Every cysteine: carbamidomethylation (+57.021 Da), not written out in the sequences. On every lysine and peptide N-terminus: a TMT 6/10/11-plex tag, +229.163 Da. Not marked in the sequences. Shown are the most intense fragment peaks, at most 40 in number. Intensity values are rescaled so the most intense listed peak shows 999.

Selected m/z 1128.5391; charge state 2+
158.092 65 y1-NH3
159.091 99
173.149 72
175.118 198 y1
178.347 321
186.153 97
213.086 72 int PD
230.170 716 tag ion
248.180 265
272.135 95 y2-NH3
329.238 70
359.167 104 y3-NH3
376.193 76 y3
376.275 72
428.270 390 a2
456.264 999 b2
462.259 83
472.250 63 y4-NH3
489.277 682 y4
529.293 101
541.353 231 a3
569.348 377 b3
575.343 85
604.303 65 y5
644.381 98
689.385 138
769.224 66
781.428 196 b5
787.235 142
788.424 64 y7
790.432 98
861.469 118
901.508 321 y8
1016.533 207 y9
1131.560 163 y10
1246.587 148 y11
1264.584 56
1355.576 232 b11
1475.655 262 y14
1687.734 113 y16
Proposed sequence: PELPDGGDDDDIIADISNR
Chance of being right: 99%
Elemental formula: C91[13C]4H151N24[15N]O38
Calculated mass: 2255.0756 Da
Mass error: -5.3 ppm
Explained intensity: 75%
Bond coverage: 12 of 18
From protein: Scinderin (SCIN, Q9Y6U3)
Precursor neutral mass: 2255.064 Da

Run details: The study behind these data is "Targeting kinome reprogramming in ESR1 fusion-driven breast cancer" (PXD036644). The study's record names Homo sapiens and Mus musculus. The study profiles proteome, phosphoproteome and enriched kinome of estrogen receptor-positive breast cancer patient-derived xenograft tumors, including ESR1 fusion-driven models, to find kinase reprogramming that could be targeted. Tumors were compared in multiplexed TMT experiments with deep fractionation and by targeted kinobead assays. The sample: material: patient-derived xenograft tumor; clinical group: ER-positive breast cancer; fraction: 04. The protein sample was treated with trypsin for digestion. The fragmentation method was HCD, and the measurements were made on LTQ Orbitrap.